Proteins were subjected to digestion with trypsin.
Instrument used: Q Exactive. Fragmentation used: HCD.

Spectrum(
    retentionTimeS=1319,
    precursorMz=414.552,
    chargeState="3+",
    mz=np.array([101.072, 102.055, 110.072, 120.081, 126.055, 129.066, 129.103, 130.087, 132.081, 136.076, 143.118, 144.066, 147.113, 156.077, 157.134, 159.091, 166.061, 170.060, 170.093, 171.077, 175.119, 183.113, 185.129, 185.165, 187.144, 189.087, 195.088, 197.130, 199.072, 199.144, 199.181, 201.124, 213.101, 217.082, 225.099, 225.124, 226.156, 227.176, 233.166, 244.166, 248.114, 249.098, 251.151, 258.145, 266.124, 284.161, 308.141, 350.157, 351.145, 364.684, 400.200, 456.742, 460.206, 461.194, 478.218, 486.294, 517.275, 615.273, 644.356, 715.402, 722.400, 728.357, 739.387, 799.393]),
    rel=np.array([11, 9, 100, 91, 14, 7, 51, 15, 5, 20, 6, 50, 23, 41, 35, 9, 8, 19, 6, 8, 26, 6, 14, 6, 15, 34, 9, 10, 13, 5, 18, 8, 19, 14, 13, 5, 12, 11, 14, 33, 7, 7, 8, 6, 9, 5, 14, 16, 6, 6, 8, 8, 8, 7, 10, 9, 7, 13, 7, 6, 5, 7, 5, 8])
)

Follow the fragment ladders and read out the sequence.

The neutral mass of the precursor (m/z 414.552, 3+) is 1240.634 Da.

y series read C-terminus first; origin at water plus a proton (19.018):
y1 156.077: +137.059 = H
y2 213.101: +57.024 = G
y3 350.157: +137.056 = H
y4 478.218: +128.061 = Q
y5 615.273: +137.055 = H
y6 728.357: +113.084 = L/I
y7 799.393: +71.036 = A
Beyond the last y ion, up to the whole peptide (MH+): 442.25 = a stretch of undetermined residues

These steps get as far as <442.25>ALHQHGH, leaving the gaps open. I and L are not distinguished.

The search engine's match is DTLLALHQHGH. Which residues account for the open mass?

442.25 = DTLL (calculated 442.243)
Total: 1240.631 Da calculated, 1240.634 Da from the precursor.

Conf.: 0.99
Fragment ions: 110.07 imm. H, 156.08 y1, 189.09 a2, 213.10 y2, 350.16 y3, 308.14 y5^2, 217.08 b2, 199.07 b2-H2O, 615.27 y5, 101.07 imm. Q, 478.22 y4, 195.09 y2-H2O, 400.20 y7^2, 460.21 y4-H2O, 456.74 y8^2, 799.39 y7, 461.19 y4-NH3, 728.36 y6, 364.68 y6^2